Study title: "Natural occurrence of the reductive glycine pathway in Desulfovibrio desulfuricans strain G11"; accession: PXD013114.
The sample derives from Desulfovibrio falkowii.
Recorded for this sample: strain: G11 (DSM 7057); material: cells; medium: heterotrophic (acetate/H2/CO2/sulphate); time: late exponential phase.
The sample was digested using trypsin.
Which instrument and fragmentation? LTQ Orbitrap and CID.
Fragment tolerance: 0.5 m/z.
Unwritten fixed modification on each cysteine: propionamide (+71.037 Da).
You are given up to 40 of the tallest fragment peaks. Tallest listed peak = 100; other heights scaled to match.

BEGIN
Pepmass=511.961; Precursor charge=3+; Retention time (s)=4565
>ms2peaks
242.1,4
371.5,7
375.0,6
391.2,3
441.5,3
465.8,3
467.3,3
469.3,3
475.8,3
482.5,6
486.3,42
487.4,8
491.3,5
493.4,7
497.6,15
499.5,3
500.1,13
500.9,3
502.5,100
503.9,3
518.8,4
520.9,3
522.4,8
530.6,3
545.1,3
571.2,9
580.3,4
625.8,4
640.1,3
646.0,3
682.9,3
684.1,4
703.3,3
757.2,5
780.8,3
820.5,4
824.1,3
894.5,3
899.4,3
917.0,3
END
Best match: KVGGQIGTTGIFVTR
Chance of being right: 99%
Modifications: none
Chemical formula: C68H116N20O20
Calculated monoisotopic mass: 1532.8675 Da
Bond coverage: 3 of 14
Protein match: Basic amino acid ABC transporter substrate-binding protein (Defa_19490, A0ABQ0EA18)
Precursor neutral mass: 1532.861 Da
Residues the ladder does not order: K1-G7, T8-G10, F12-R15
Fragment matches:
497.6 → b11-H2O^2+
522.4 → y4
571.2 → b12-H2O^2+
894.5 → y8
899.4 → b10